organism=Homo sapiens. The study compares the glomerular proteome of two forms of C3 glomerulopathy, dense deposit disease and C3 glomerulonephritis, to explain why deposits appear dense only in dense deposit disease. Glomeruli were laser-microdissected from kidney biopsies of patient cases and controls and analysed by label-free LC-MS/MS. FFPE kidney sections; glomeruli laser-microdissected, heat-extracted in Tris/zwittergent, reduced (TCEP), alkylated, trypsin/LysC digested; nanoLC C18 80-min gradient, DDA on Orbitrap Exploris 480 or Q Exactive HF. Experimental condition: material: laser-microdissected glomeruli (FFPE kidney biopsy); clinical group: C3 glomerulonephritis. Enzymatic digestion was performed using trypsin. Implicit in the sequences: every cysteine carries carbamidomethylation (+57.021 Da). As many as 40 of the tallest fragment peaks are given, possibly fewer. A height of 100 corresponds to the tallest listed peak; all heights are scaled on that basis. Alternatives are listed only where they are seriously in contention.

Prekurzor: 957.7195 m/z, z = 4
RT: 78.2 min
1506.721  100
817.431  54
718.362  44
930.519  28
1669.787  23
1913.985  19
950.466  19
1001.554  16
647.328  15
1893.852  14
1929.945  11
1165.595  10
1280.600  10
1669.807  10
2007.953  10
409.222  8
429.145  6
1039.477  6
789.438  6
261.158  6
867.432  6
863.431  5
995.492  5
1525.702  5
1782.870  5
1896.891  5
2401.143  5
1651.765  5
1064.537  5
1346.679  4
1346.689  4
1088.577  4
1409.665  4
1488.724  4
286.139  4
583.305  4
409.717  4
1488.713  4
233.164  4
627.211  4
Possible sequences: {"RNTFQAVLASSDSSSYAIFLYPEDGLQFHTTFSK": "90%"}
PTMs: none | Chemical formula: C174H255N43O55 | Theoretical neutral mass: 3826.8479 Da | Explained intensity: 73% | Backbone bonds with an ion: 15 of 33 | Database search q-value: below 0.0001 | Measured neutral mass: 3826.849 Da
Assigned peaks: 233.164 = internal IF-CO, 261.158 = internal IF, 286.139 = internal DGL, 409.222 = b7 2+, 583.305 = y5, 647.328 = b5, 718.362 = b6, 789.438 = a7, 817.431 = b7, 867.432 = y7, 930.519 = b8, 995.492 = y8, 1001.554 = b9, 1088.577 = b10, 1165.595 = y10, 1409.665 = y12, 1488.713 = y13-H2O, 1506.721 = y13, 1651.765 = y14-H2O, 1669.787 = y14, 1782.870 = y15, 1929.945 = y16, 2401.143 = b22-H2O